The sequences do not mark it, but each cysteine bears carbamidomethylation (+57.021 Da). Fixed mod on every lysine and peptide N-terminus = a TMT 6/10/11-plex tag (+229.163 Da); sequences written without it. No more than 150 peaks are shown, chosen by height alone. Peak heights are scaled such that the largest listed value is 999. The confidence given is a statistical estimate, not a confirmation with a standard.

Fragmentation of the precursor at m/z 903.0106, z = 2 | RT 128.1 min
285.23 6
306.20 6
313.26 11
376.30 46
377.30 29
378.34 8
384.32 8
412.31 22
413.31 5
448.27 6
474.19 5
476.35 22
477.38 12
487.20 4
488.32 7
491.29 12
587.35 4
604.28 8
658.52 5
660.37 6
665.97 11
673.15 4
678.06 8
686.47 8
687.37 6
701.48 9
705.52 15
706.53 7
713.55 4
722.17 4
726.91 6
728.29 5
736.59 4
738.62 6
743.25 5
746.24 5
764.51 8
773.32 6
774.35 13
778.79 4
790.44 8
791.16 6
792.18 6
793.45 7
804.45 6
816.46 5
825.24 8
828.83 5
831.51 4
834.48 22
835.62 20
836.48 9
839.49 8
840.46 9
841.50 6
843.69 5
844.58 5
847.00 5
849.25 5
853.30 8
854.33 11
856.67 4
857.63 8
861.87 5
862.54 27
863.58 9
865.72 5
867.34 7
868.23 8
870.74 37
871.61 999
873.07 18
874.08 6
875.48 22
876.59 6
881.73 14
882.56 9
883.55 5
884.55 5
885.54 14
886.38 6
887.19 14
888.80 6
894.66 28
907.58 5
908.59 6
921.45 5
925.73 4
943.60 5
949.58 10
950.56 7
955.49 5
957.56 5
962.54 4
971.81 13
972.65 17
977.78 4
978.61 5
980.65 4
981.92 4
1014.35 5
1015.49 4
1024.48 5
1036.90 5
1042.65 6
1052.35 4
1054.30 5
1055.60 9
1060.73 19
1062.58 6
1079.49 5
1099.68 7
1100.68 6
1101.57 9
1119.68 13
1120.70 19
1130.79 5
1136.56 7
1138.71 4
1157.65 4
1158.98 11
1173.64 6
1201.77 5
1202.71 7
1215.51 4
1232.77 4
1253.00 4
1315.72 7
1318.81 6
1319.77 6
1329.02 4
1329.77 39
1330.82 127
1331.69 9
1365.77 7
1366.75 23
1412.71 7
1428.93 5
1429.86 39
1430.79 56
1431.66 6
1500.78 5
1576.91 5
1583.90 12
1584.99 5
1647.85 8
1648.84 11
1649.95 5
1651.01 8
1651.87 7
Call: M(ox)VPLGIDETIDK, probability 0.90
Chemical formula: C74[13C]8H139N15[15N]2O25S; Calculated mass: 1804.0058 Da; Mass error: +0.5 ppm; Share of listed intensity explained: 8%; Bonds covered: 4 of 11; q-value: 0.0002; Protein: Bromodomain-containing protein 1 (BRD1, O95696); Protein positions: 1006-1017; Neutral mass: 1804.007 Da; Stretches of unproven order: P3-D7, E8-D11
Labelled peaks:
y1	376.30
b1	377.30
b1 13C	378.34
b2	476.35
y5	834.48
y10	1329.77
b11	1429.86

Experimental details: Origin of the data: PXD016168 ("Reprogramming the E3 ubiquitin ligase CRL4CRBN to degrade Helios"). The sample originates from Homo sapiens. Sample conditions: run type: fraction series; strain: Jurkat; material: cells; health: T-cell acute lymphoblastic leukemia cell line; time: 4 hours; tmt channels: vehicle (DMSO) x3, ALV1 1 µM, ALV2 1 µM; fraction: 22. Digestion protease: trypsin. MS instrument: Orbitrap Fusion Lumos | fragmentation: CID. Fragment tolerance: 0.5 m/z.